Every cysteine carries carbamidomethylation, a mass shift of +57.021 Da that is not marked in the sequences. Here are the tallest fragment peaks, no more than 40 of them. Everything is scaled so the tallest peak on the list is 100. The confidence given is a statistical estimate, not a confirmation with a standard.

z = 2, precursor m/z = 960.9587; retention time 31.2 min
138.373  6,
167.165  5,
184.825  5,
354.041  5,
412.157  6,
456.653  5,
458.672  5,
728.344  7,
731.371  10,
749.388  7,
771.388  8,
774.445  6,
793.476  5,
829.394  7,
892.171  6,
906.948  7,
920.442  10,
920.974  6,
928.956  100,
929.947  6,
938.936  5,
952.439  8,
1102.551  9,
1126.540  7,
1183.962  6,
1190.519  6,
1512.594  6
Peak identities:
mz,ion
928.956,precursor-64^2
731.371,y(6)
952.439,precursor-17^2
829.394,b(7)
1126.540,b(10)-64
1190.519,b(10)
Match: TVDLERDM[Oxidation]VDVTNNQR [about even]

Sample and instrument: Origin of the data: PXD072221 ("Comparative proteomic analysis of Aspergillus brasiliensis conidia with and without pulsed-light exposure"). Sample from Aspergillus brasiliensis CBS 101740. Sample conditions: strain: CBS 101740; material: conidia; treatment: untreated control; dose: 0 J/cm2. Protease used: trypsin. Data were collected on Q Exactive HF.